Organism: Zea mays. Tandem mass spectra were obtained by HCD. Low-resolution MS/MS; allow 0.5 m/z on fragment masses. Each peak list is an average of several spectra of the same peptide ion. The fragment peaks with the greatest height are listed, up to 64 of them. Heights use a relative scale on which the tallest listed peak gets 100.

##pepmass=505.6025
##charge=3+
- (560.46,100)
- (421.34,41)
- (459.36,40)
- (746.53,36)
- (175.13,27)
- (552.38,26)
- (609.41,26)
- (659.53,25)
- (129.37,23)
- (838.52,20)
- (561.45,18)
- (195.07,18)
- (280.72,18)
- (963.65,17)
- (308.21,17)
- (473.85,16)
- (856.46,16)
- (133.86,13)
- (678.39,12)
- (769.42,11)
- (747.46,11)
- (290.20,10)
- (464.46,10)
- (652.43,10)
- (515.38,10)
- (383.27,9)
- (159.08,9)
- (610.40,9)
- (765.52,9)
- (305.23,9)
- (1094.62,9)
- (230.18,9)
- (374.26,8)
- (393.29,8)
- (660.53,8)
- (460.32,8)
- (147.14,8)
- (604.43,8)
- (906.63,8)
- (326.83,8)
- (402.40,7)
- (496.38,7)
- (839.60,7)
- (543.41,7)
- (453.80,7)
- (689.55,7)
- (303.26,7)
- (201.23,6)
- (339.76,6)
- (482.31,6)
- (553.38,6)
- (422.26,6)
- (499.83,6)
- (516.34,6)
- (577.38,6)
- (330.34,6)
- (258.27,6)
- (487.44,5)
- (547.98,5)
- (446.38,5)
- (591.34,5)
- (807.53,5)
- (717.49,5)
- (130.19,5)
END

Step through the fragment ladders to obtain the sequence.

Precursor (3+) at m/z 505.6025: neutral mass 1513.786 Da.

From a start of water plus a proton (19.018), the y ions read from the C-terminal end:
y1 175.13: +156.11 = R
y2 303.26: +128.13 = K/Q
y3 402.40: +99.14 = V
y4 459.36: +56.96 = G
y5 560.46: +101.10 = T
y6 659.53: +99.07 = V
y7 746.53: +87.00 = S
y ion 906.63: +160.10 = a gap consistent with C + G
y ion 963.65: +57.02 = G
y ion 1094.62: +130.97 = M
Whole peptide (MH+) minus the last y ion: 420.17 = unidentified residues

b ions: N-terminus first, starting mass one proton (1.007):
b2 195.07: +194.06 = a gap consistent with G + H, or P + P
b3 308.21: +113.14 = L/I
b4 421.34: +113.13 = L/I
b5 552.38: +131.04 = M
b6 609.41: +57.03 = G
b ion 769.42: +160.01 = a gap consistent with C + G
b ion 856.46: +87.04 = S

Reading, N- to C-terminus: [194.06 Da]LLMG[160.01 Da]SVTGV(K/Q)R (unresolved stretches are given as masses). Any L could be I.

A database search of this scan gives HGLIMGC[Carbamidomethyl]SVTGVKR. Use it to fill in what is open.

- HG: calculated 194.080, observed 194.06
- C[Carbamidomethyl]: calculated 160.031, observed 160.01
Total: 1513.786 Da calculated, 1513.786 Da from the precursor.

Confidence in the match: 0.99
Interpreted peaks:
y1+: 175.13
y2+: 303.26
y3+: 402.40
y4+: 459.36
y4++: 230.18
y5+: 560.46
y5++: 280.72
y6+: 659.53
y6++: 330.34
y7+: 746.53
y8+: 906.63
y8++: 453.80
y9+: 963.65
y9++: 482.31
y10+: 1094.62
y10++: 547.98
y11++: 604.43
y13++: 689.55
b2+: 195.07
b3+: 308.21
b4+: 421.34
b5+: 552.38
b6+: 609.41
b6++: 305.23
b7+: 769.42
b8+: 856.46
y5-NH3+: 543.41
b3-H2O+: 290.20
b6-H2O+: 591.34
a4+: 393.29
b4+ isotope: 422.26
y4+ isotope: 460.32
b5+ isotope: 553.38
y5+ isotope: 561.45
b6+ isotope: 610.40
y6+ isotope: 660.53
y7+ isotope: 747.46